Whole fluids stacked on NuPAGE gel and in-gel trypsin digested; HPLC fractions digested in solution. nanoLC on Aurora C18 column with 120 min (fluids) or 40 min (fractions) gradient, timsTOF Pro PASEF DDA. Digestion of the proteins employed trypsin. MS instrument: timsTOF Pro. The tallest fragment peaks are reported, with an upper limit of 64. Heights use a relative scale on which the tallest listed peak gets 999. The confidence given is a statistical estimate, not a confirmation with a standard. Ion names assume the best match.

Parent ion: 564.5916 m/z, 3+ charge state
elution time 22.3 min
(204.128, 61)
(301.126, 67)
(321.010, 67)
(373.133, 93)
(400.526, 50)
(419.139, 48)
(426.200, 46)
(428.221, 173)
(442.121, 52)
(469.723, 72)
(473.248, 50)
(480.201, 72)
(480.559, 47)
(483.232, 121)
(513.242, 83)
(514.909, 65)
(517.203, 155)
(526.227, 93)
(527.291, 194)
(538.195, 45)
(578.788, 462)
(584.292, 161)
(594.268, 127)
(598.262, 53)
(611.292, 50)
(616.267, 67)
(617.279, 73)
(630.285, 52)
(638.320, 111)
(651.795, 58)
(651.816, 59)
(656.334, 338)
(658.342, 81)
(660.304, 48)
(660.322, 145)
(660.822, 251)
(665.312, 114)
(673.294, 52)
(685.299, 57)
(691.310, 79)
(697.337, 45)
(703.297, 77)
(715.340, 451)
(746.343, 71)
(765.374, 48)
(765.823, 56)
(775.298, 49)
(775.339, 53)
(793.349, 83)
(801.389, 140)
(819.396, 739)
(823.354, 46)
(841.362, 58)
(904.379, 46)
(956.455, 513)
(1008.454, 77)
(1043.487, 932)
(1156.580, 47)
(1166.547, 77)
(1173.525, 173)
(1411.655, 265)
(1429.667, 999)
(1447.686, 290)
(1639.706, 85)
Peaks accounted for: y4 428.221; y5 527.291; y6 656.334; y7 819.396; y8 956.455; y9 1043.487; y10 1156.580; y10++ 578.788; y11++ 660.322; y12 1447.686; y12+++ 483.232; b3 373.133; y6-H2O 638.320; y7-H2O 801.389; y8-H2O++ 469.723; y9-H2O++ 513.242; y12-H2O++ 715.340; internal HY 301.126; internal SHYE 517.203
Putative peptide: DEQYISHYEVSHGK
Reliability: 99%
Elemental formula: C74H106N20O26; Calculated monoisotopic mass: 1690.7587 Da; Precursor mass error: -3.4 ppm; Intensity explained: 54%; Backbone bonds with an ion: 9 of 13